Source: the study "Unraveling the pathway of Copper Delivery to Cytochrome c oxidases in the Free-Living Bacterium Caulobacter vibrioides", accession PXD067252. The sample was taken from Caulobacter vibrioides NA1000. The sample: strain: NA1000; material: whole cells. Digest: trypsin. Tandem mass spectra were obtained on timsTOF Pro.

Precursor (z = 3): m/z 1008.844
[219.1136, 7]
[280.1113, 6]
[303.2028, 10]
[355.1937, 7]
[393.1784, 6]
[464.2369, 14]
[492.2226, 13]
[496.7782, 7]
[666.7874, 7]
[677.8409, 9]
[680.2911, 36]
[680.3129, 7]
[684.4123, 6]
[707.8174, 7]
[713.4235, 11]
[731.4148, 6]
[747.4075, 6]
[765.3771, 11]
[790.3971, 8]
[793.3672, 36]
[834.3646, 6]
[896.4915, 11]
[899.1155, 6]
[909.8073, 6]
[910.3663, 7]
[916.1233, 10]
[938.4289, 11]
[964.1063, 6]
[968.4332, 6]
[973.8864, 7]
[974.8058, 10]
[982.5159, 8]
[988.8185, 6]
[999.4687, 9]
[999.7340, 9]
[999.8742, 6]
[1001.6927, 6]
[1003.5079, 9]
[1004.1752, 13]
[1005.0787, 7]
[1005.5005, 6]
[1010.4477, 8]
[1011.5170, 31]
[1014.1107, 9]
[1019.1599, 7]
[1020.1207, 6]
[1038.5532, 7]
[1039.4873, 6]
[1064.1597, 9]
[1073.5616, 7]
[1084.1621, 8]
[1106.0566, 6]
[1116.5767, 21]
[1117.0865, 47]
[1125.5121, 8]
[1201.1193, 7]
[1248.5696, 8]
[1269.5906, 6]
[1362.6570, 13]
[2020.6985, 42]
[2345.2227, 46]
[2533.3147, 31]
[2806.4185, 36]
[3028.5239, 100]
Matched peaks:
- 219.1136: b2
- 303.2028: y3
- 492.2226: b4
- 680.2911: b6
- 765.3771: a7
- 793.3672: b7
- 1116.5767: y21(2+)
- 1117.0865: y21(2+)+i
- 1269.5906: b23(2+)
- 2345.2227: y22
- 2533.3147: y24
- 2806.4185: y26
Call: FALC[+57.0215]GMISQYNETSKPEGPSNIILAVGK
Posterior probability: 0.60
Runners-up: n/a